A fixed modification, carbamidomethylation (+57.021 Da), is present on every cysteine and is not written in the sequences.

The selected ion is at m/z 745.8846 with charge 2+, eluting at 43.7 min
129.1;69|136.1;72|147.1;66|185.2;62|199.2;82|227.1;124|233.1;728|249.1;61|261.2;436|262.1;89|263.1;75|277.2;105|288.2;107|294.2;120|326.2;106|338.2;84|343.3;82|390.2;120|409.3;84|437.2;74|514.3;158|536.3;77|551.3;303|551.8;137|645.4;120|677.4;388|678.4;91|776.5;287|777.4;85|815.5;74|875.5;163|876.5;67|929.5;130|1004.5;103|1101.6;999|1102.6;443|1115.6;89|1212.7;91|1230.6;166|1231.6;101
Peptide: LFEPEVVYGYFK, probability 99%
Molecular formula: C75H103N13O19 | Explained intensity: 76% | Bond coverage: 9 of 11 | Protein's organism: Nitrosopumilus maritimus | Observed mass: 1489.755 Da
Fragment assignments: 1101.6 y9 | 233.1 a2 | 1102.6 y9 iso1 | 261.2 b2 | 677.4 y5 | 551.3 y9²⁺ | 776.5 y6 | 1230.6 y10 | 875.5 y7 | 514.3 y4 | 390.2 b3 | 294.2 y2 | 277.2 y2-NH3 | 1004.5 y8 | 1231.6 y10 iso1 | 678.4 y5 iso1 | 1212.7 y10-H2O | 777.4 y6 iso1 | 136.1 immonium Y | 129.1 y1-H2O | 876.5 y7 iso1 | 147.1 y1

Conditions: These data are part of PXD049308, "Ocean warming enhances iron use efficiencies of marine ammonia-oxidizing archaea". The biological material was derived from Nitrosopumilus maritimus SCM1. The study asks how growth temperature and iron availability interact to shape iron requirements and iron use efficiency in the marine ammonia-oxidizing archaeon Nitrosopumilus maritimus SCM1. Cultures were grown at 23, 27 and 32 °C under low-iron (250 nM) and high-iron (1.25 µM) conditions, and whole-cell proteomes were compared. Sample details: strain: SCM1; material: whole cells; medium: trace metal clean medium with 1 mM ammonia. The protein sample was treated with trypsin for digestion. The data come from Orbitrap Fusion. Expect fragment mass errors of up to 0.5 m/z.